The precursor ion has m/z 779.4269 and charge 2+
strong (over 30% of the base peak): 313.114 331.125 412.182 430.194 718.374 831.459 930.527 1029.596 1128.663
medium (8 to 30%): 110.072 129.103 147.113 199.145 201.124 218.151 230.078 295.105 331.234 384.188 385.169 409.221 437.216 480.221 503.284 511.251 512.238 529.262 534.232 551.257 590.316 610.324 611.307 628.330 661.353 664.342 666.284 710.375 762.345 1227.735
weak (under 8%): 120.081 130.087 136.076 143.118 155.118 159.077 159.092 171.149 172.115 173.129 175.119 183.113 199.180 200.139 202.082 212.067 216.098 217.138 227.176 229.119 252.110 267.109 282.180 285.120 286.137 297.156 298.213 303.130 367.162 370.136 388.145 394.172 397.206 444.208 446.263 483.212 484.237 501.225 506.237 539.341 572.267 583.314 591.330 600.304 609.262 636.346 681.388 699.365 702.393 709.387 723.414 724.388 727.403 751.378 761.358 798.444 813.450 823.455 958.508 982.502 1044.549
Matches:
1) DNTVVVVLGASGDLAK: 0.99
Mods: none; Intensity explained: 70%; Bonds covered: 14 of 15; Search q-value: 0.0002; Neutral mass: 1556.839 Da; Residues the ladder does not order: D1-N2
Assigned peaks: y1-H2O 129.103 | y1-NH3 130.087 | y1 147.113 | AS internal 159.077 | VV-CO internal 171.149 | VV internal 199.145 | y2-H2O 200.139 | y2-NH3 201.124 | a2 202.082 | b2-H2O 212.067 | NT internal 216.098 | y2 218.151 | DL internal 229.119 | b2 230.078 | VVV internal 298.213 | a3 303.130 | b3-H2O 313.114 | b3 331.125 | y3 331.234 | b4-H2O 412.182 | b4 430.194 | y4 446.263 | y5 503.284 | b5-H2O 511.251 | b5-NH3 512.238 | b5 529.262 | y6 590.316 | b6-H2O 610.324 | b6-NH3 611.307 | b6 628.330 | y7 661.353 | b7-H2O 709.387 | b7-NH3 710.375 | y8 718.374 | b7 727.403 | y9-H2O 813.450 | b8-NH3 823.455 | y9 831.459 | y10 930.527 | y11 1029.596 | y12 1128.663 | y13 1227.735

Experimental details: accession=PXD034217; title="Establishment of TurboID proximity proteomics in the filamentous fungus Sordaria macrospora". The sample is from Sordaria macrospora. Conditions of this sample: material: mycelium; medium: Sordaria Westergaard's medium with 50 nM biotin and 40 mg/L arginine; time: 4 days growth; treatment: biotin boost 10 µM, 30 min; extract: biotin affinity purification (Strep-Tactin). The protease used was trypsin. For these measurements the instrument was Q Exactive HF. Where isotope peaks gave a fragment's charge, it was converted to its singly charged m/z.